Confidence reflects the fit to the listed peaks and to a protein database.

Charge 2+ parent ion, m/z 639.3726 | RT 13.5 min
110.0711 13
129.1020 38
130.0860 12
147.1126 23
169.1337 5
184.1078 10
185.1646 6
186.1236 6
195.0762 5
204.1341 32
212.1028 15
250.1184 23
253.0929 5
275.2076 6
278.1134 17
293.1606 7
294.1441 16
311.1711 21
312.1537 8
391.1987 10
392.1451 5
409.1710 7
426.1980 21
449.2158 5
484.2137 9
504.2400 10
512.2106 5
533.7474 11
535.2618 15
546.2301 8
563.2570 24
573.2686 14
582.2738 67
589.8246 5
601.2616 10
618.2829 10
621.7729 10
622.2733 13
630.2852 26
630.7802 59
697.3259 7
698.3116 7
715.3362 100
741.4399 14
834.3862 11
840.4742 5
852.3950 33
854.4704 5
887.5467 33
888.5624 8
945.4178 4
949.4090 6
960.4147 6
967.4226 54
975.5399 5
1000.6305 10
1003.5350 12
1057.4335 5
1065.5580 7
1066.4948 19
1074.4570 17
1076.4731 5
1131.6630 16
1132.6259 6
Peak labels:
129.10 → y1-H2O+
130.09 → y1-NH3+
147.11 → y1+
250.12 → a2+
275.21 → y2+
278.11 → b2+
391.20 → b3+
840.47 → b7+
887.55 → y7+
975.54 → a8+
1000.63 → y8+
1003.54 → b8+
Proposed peptides:
* NYLPRPVYKK | 0.99
Formula: C61H96N16O14 | Monoisotopic mass: 1276.7292 Da | Share of listed intensity explained: 19% | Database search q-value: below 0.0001 | Observed mass: 1276.731 Da | Order taken from the database: N1-Y2, P4-V7

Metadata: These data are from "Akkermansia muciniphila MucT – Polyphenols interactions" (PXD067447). The sample comes from Akkermansia muciniphila ATCC BAA-835. The sample: strain: MucT (ATCC BAA-835); material: cells; medium: basal medium; treatment: vehicle control; time: 21 h. The proteins were cleaved with trypsin. Spectra from Orbitrap Exploris 480, fragmentation method HCD.